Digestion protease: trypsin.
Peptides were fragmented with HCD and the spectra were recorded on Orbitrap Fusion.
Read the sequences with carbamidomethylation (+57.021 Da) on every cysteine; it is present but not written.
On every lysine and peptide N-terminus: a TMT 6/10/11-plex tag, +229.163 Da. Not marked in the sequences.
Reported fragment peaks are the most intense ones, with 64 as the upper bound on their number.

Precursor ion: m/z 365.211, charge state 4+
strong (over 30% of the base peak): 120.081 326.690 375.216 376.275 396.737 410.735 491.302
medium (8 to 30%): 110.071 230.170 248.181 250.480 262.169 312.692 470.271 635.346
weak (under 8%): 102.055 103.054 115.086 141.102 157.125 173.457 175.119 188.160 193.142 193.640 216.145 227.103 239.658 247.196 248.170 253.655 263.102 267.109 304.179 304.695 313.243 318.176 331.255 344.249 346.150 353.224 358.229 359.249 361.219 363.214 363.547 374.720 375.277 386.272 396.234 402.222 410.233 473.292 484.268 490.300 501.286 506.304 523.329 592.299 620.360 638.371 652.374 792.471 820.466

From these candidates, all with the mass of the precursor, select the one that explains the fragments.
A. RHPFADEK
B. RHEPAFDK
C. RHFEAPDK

B
In terms of matched b and y ions, the counts are 5 for A, 14 for B and 7 for C.

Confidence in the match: 0.99
Explained peaks:
376.28: y1
491.30: y2
638.37: y3
386.27: b1
193.64: b1^2
523.33: b2
262.17: b2^2
652.37: b3
326.69: b3^2
375.22: b4^2
250.48: b4^3
820.47: b5
410.74: b5^2
484.27: b6^2
359.25: y1-17
473.29: y2-18
620.36: y3-18
506.30: b2-17
253.66: b2-17^2
635.35: b3-17
318.18: b3-17^2
402.22: b5-17^2
792.47: a5
227.10: internal EP
263.10: internal FD
267.11: internal HE
102.06: imm(E)
110.07: imm(H)
120.08: imm(F)
230.17: cleaved tag